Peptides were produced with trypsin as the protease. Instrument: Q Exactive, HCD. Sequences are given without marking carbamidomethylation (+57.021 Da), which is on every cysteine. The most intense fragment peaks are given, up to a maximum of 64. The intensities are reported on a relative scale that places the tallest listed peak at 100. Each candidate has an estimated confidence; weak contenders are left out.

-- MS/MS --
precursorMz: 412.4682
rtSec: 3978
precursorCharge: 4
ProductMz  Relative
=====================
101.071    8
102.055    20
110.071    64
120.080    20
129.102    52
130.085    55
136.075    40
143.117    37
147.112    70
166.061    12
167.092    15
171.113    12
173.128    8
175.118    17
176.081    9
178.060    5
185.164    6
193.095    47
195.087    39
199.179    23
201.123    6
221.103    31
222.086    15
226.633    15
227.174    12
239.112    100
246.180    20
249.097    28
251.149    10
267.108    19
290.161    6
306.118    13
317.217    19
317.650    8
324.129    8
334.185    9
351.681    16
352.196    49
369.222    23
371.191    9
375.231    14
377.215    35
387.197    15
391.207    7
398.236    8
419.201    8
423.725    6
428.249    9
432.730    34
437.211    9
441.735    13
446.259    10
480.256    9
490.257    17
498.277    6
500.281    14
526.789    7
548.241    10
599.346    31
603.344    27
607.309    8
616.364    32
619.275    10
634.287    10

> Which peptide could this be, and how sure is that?
THLQDGIEHGIEAVK, almost certain, 99%

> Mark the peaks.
{"y(1)": 147.11, "y(2)": 246.18, "y(3)": 317.22, "y(4)": 446.26, "y(6)": 616.36, "y(7)^2": 377.22, "y(8)^2": 441.74, "y(9)^2": 498.28, "y(10)^2": 526.79, "b(2)": 239.11, "b(3)": 352.20, "b(4)": 480.26, "y(1)-H2O": 129.10, "y(1)-NH3": 130.09, "y(4)-H2O": 428.25, "y(8)-H2O^2": 432.73, "b(2)-H2O": 221.10, "b(3)-H2O": 334.19, "b(6)-H2O": 634.29, "b(6)-H2O^2": 317.65, "internal GI-CO": 143.12, "internal HG-CO": 167.09, "internal GI": 171.11, "internal HG": 195.09, "internal EH-H2O": 249.10, "internal HL": 251.15, "internal EH": 267.11, "internal EHG-H2O": 306.12, "internal EHG": 324.13, "internal GIEA": 371.19, "internal GIEH": 437.21, "imm Q": 101.07, "imm E": 102.06, "imm H": 110.07}

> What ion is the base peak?
That's b(2) at m/z 239.112, in other words the first 2 residues (TH), charge 1+.

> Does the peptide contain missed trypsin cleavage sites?
There are none.

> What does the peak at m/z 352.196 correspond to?
Peak at m/z 352.196, assigned b(3): the first 3 residues (THL), charge 1+.

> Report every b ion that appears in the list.
b2, b3 and b4.